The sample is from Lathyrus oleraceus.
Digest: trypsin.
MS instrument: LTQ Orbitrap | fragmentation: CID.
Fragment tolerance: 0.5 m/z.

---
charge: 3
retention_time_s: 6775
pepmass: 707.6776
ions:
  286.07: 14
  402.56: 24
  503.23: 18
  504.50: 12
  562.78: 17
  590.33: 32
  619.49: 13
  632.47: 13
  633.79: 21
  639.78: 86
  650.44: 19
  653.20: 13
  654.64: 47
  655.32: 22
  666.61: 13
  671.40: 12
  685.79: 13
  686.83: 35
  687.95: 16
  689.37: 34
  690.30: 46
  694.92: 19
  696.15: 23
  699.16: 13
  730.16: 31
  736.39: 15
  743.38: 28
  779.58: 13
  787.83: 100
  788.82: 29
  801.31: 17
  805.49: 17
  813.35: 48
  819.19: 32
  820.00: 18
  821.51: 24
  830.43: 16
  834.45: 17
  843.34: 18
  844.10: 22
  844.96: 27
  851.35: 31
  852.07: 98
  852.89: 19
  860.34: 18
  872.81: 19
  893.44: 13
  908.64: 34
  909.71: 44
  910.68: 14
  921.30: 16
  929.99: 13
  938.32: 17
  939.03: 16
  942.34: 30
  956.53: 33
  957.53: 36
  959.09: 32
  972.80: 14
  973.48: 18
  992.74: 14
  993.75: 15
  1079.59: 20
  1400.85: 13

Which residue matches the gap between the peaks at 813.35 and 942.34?
The step is 128.99; glutamate (E) has residue mass 129.04 and matches it.

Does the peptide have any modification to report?
Nope.

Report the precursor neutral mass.
A neutral mass of 2120.011 Da follows from (m/z − 1.00728) × 3.

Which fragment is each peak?
y5	503.23
y6	650.44
y7	813.35
y8	942.34
y12^2	685.79
y15^2	844.96
y16^2	909.71
y17^2	959.09
y17^3	639.78
b11^2	590.33
b12^2	654.64
b13^2	736.39
b17^2	938.32
b3-H2O	286.07

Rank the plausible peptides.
{"GFVEGDFEKVAEYFDAAVK": 0.99}

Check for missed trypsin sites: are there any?
Number missed: 1, directly after K9.

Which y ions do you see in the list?
y5, y6, y7, y8, y12, y15, y16 and y17.

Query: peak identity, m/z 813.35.
Assignment for m/z 813.35: y7, i.e. the last 7 residues (YFDAAVK), charge 1+.

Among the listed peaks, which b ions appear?
b11, b12, b13 and b17.